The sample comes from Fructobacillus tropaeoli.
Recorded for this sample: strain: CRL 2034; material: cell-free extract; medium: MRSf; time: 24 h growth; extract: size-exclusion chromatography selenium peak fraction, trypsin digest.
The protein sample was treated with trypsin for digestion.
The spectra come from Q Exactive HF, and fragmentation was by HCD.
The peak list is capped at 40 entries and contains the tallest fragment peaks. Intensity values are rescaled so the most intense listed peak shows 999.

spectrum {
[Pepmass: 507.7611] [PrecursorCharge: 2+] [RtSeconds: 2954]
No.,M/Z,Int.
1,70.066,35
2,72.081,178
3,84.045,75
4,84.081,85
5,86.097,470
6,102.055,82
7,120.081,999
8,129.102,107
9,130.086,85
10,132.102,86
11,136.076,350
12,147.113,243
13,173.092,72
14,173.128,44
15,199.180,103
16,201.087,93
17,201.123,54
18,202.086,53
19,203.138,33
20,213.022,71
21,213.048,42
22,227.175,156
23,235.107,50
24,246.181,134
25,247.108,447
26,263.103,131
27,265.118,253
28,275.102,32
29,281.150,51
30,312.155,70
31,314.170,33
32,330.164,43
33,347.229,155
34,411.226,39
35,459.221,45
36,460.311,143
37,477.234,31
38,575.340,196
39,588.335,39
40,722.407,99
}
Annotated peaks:
y(1)	147.113
y(2)	246.181
y(3)	347.229
y(4)	460.311
y(5)	575.340
y(6)	722.407
y(1)-H2O	129.102
y(1)-NH3	130.086
b(2)-H2O	275.102
a(1)	102.055
a(2)	265.118
internal-TV-CO	173.128
internal-TV	201.123
internal-FD-CO	235.107
internal-FD	263.103
internal-DLT-H2O	312.155
internal-DLT	330.164
internal-FDLT	477.234
V immonium	72.081
E-H2O immonium	84.045
K-NH3 immonium	84.081
L/I immonium	86.097
F immonium	120.081
Y immonium	136.076
Peptide: EYFDLTVK
Estimated confidence: 99%
Modifications: none; Theoretical neutral mass: 1013.5070 Da; Precursor mass error: +0.7 ppm; Intensity explained: 75%; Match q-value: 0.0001; Measured neutral mass: 1013.508 Da; Order not shown by the fragments: E1-Y2